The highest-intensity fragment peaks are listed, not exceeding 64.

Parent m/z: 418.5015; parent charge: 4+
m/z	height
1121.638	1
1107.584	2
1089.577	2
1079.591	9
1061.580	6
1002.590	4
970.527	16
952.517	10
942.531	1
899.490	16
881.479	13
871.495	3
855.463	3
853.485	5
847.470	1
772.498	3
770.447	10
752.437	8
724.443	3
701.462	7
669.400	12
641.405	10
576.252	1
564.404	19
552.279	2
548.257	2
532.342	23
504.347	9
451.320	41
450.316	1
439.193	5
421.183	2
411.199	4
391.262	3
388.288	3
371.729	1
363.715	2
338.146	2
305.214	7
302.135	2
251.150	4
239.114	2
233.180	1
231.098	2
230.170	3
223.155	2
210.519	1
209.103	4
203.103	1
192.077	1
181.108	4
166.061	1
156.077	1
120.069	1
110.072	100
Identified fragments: 451.320 = y_1; 564.404 = y_2; 701.462 = y_3; 772.498 = y_4; 1002.590 = y_6; 532.342 = b_2; 669.400 = b_3; 770.447 = b_4; 899.490 = b_5; 970.527 = b_6; 1107.584 = b_7; 1121.638 = y_7-H2O; 752.437 = b_4-H2O; 881.479 = b_5-H2O; 952.517 = b_6-H2O; 1089.577 = b_7-H2O; 391.262 = a_1; 504.347 = a_2; 641.405 = a_3; 871.495 = a_5; 942.531 = a_6; 1079.591 = a_7; 181.108 = int(AH-CO); 203.103 = int(TE-CO); 209.103 = int(AH); 223.155 = int(LH-CO); 231.098 = int(TE); 239.114 = int(HT); 251.150 = int(LH); 302.135 = int(TEA); 338.146 = int(EAH); 439.193 = int(HTEA); 110.072 = imm(H); 305.214 = whole tag
Possible identities:
- [TMTpro]-NLHTEAHLK[TMTpro], probability 0.99
Chemical formula: C62[13C]14H125N17[15N]4O20 | Calculated mass: 1669.9761 Da | Protein match: Titin (TTN, A0A9F5I8Y1) | Residues: 10941-10949 | Species: Python bivittatus | Measured neutral mass: 1669.977 Da

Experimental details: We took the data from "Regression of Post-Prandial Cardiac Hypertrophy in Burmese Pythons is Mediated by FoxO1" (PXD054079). In terms of species, the sample is from Python bivittatus. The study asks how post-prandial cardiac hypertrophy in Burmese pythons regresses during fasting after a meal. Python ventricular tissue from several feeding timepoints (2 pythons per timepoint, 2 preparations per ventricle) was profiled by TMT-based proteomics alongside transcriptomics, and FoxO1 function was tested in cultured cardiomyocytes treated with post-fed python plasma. Sample details: material: heart ventricle tissue; mixed: pooled feeding timepoints (TMT multiplex). The protein sample was treated with trypsin for digestion. The experiment used Q Exactive HF-X as its mass spectrometer. Where isotope peaks gave a fragment's charge, it was converted to its singly charged m/z.